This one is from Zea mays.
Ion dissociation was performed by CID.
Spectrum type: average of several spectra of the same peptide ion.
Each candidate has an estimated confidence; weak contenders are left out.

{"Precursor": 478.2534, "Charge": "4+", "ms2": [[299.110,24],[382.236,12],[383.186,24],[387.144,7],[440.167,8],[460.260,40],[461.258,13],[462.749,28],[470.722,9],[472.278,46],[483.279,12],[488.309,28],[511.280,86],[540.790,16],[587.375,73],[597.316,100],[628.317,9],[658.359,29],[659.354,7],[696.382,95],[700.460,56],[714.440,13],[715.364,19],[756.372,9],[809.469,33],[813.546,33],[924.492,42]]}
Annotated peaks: 382.24 -> b(4), 383.19 -> PVGE internal, 387.14 -> DGVD internal, 460.26 -> y(3), 461.26 -> y(3) isotope, 462.75 -> y(7)^2+, 483.28 -> a(5), 511.28 -> b(5), 540.79 -> y(9)^2+, 597.32 -> y(4), 696.38 -> y(5), 715.36 -> b(7), 809.47 -> y(6), 924.49 -> y(7)
Peptide candidates:
1. KPVGEFGDGVDIVHWVR 99%
Elemental formula: C88H132N24O24
Share of listed intensity explained: 60%
Bonds covered: 9 of 16
Order not fixed by the main ion series: K1-G4, F6-G7, G9-V10, W15-R17